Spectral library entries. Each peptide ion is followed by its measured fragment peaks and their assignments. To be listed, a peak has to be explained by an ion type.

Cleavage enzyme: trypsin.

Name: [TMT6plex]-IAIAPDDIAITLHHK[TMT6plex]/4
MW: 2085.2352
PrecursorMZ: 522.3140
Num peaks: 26
110.071 881 imm. H
185.092 88 internal PD-CO
185.128 95 internal AI
213.086 269 internal PD
230.169 919 intact tag
257.170 227 y2^2+
268.166 102 internal AIT-H2O
286.175 105 internal AIT
315.258 158 a1
325.699 364 y3^2+
328.114 578 internal PDD
343.253 518 b1
376.274 859 y1
386.295 99 a2
414.290 999 b2
432.765 143 y5^2+
489.306 81 y6^2+
499.378 155 a3
513.333 872 y2
515.819 107 y7-H2O^2+
524.824 193 y7^2+
527.374 929 b3
598.411 752 b4
650.392 354 y3
744.916 132 y11^2+
925.508 103 b7
Reliability: 99%

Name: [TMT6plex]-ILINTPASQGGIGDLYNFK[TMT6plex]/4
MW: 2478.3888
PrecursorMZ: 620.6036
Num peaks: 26
120.081 389 imm. F
136.075 785 imm. Y
141.102 93 internal PA-CO
143.118 108 internal GI-CO
169.097 100 internal PA
171.113 61 internal GI
216.097 56 internal NT
228.133 127 internal IN
230.170 999 intact tag
278.113 61 internal YN
286.139 58 internal IGD
343.254 227 b1
376.275 999 y1
456.337 493 b2
523.343 491 y2
569.420 343 b3
637.386 474 y3
648.350 56 y10-NH3^2+
655.467 68 a4
683.463 502 b4
756.519 74 a5
766.501 156 b5-H2O
783.419 85 y4-NH3
784.509 360 b5
800.445 159 y4
952.597 74 b7
Reliability: 99%

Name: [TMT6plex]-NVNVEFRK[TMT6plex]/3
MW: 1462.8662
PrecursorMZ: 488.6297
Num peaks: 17
120.081 141 imm. F
230.170 999 intact tag
316.218 41 a1
331.713 38 y3-NH3^2+
340.226 399 y3^2+
344.213 230 b1
376.275 895 y1
415.286 68 a2
443.281 202 b2
515.351 101 y2-NH3
557.324 404 b3
560.837 36 y7^2+
628.397 81 a4
656.392 150 b4
662.418 117 y3-NH3
785.434 174 b5
791.459 72 y4-NH3
Reliability: 99%